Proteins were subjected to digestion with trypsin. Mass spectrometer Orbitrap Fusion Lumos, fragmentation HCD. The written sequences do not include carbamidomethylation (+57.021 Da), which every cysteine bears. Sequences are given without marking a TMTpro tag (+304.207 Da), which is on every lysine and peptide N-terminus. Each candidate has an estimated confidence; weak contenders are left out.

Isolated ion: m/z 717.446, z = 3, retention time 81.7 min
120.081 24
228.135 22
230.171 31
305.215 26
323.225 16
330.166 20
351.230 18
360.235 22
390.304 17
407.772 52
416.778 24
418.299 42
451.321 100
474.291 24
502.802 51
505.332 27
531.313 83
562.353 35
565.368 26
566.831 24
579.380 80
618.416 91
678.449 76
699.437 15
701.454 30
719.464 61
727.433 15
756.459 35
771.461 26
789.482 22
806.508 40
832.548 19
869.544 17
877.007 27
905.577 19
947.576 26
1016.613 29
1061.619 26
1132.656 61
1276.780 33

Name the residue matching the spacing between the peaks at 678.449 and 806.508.
The match is glutamine (Q): gap 128.059, residue mass 128.059.

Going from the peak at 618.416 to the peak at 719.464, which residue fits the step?
Between the peaks lies a gap of 101.048, matching threonine (T), for which the residue mass is 101.048.

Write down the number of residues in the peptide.
It contains 15 residues.

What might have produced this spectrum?
SIITLDGGALVQVQK 90%

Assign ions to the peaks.
y1 (451.32); b3 (618.42); y2 (579.38); y3 (678.45); b9 (1132.66); b4 (719.46); y4 (806.51); y2-NH3 (562.35); b4-H2O (701.45); b2 (505.33); b6 (947.58); intact tag (305.22); b8 (1061.62); y4-NH3 (789.48); int(VQ) (228.14); int(TLD) (330.17); b5 (832.55); y5 (905.58)